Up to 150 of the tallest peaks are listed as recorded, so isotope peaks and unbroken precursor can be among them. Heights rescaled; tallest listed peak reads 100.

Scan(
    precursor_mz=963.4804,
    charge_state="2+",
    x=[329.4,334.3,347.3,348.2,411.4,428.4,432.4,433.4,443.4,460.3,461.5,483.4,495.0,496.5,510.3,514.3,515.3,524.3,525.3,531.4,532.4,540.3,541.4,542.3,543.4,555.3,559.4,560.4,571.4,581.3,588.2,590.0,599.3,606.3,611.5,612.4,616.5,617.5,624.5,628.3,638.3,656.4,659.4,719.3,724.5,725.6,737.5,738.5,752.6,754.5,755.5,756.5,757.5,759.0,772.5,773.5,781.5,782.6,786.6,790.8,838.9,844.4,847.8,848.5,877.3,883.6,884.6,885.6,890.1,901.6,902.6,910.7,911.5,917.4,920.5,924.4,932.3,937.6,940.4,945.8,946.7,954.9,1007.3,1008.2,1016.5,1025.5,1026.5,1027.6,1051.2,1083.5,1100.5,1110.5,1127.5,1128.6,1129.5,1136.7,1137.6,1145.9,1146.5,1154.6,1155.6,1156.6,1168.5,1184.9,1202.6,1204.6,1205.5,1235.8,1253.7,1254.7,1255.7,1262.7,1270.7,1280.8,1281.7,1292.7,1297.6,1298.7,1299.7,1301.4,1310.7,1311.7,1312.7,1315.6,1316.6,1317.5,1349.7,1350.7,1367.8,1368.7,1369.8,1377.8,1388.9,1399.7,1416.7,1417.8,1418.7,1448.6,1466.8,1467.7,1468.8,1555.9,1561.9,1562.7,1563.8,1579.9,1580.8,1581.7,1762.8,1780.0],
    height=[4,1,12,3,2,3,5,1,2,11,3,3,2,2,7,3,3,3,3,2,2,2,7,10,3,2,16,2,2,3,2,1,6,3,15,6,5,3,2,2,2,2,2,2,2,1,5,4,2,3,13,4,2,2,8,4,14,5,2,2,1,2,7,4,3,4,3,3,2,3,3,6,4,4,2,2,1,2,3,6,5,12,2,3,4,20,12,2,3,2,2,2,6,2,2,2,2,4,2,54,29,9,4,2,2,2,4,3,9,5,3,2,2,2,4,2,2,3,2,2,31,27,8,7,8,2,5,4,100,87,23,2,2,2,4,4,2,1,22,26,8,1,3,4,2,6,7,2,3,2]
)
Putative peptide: MTNLVGGVEDEGITYSIK, 99%
Intensity explained: 63%
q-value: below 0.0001
Precursor neutral mass: 1924.946 Da
Matched peaks:
| m/z | ion |
|---|---|
| 510.3 | y4 |
| 611.5 | y5 |
| 724.5 | y6 |
| 781.5 | y7 |
| 1025.5 | y9 |
| 1154.6 | y10 |
| 1253.7 | y11 |
| 1310.7 | y12 |
| 1367.8 | y13 |
| 1466.8 | y14 |
| 460.3 | b4 |
| 559.4 | b5 |
| 616.5 | b6 |
| 772.5 | b8 |
| 901.6 | b9 |
| 1016.5 | b10 |
| 1202.6 | b12 |
| 1315.6 | b13 |
| 1416.7 | b14 |
| 1780.0 | b17 |
| 1137.6 | y10-NH3 |
| 1349.7 | y13-H2O |
| 541.4 | b5-H2O |
| 542.3 | b5-NH3 |
| 599.3 | b6-NH3 |
| 754.5 | b8-H2O |
| 755.5 | b8-NH3 |
| 883.6 | b9-H2O |
| 1127.5 | b11-H2O |
| 1298.7 | b13-NH3 |
| 1399.7 | b14-NH3 |
| 1562.7 | b15-NH3 |
| 347.3 | b3 or y3 |
| 461.5 | b4+i |
| 543.4 | b5-NH3+i |
| 560.4 | b5+i |
| 612.4 | y5+i |
| 756.5 | b8-NH3+i |
| 773.5 | b8+i |
| 782.6 | y7+i |
| 1026.5 | y9+i |
| 1155.6 | y10+i |
| 1254.7 | y11+i |
| 1299.7 | b13-NH3+i |
| 1311.7 | y12+i |
| 1368.7 | y13+i |
| 1563.8 | b15-NH3+i |

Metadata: Species in the dataset: Bathymodiolus thermophilus and Bathymodiolus azoricus. Sample details: material: gill tissue. Proteins were cut into peptides with trypsin. Low-resolution MS/MS; allow 0.5 m/z on fragment masses.